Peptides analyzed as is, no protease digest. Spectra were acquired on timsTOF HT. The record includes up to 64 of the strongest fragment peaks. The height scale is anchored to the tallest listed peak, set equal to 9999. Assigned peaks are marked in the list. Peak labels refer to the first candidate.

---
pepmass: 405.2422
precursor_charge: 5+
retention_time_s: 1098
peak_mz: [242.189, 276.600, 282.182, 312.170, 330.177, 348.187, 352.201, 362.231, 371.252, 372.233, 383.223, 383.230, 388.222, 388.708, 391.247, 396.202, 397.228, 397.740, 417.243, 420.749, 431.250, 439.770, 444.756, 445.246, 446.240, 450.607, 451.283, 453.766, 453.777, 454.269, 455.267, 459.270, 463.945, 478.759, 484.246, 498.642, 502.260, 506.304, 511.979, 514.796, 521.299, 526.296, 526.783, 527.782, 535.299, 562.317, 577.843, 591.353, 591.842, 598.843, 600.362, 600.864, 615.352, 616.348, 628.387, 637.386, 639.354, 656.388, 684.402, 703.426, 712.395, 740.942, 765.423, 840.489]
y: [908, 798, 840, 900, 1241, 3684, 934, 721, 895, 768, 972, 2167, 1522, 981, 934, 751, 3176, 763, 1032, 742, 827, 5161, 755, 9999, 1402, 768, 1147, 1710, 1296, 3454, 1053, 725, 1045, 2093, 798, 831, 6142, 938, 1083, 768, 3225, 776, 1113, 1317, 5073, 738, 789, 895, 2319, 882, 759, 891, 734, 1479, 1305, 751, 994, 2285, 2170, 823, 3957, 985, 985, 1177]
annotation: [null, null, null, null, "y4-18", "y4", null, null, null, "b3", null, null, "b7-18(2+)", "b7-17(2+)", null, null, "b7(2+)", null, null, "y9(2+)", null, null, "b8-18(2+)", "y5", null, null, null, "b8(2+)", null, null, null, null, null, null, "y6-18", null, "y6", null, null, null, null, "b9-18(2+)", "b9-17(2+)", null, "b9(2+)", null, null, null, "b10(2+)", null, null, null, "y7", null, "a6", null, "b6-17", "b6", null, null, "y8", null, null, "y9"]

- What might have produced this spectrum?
  1. RSKNGIHLYLKPLGPGSGK, firm